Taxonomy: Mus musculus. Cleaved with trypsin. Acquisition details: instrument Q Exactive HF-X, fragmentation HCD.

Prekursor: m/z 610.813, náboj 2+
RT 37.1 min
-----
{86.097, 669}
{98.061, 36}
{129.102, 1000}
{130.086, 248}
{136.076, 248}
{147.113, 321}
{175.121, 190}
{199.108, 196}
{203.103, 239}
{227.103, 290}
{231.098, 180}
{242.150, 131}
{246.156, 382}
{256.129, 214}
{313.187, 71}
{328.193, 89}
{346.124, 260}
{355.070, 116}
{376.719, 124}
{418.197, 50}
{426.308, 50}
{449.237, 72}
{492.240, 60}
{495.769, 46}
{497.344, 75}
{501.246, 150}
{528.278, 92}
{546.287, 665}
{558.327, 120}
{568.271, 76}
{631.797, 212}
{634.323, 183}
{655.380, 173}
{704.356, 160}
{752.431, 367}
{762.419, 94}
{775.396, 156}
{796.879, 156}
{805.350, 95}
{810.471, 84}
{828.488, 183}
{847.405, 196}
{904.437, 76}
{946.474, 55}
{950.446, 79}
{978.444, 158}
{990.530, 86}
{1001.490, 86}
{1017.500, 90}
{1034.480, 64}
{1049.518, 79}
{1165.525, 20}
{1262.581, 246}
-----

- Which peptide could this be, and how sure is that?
  TEDLKGIDCVK, probability 99%

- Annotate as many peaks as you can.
  - L/I immonium, 86.097
- y(1)-H2O+, 129.102
- y(1)-NH3+, 130.086
- y(1)+, 147.113
- a(2)+, 203.103
- b(2)+, 231.098
- b(3)+, 346.124
- y(9)++, 495.769
- y(6)+, 634.323
- y(7)+, 762.419
- y(9)+, 990.530
Probably mixed in: KALLATETPEASAPGTSGK, 3+, precursor 610.33. Ions: b(4)+ 426.308, y(5)+ 449.237, b(5)+ 497.344, y(6)+ 546.287, y(8)+ 704.356, y(9)+ 775.396, b(8)+ 828.488, y(10)+ 904.437, y(11)+ 1001.490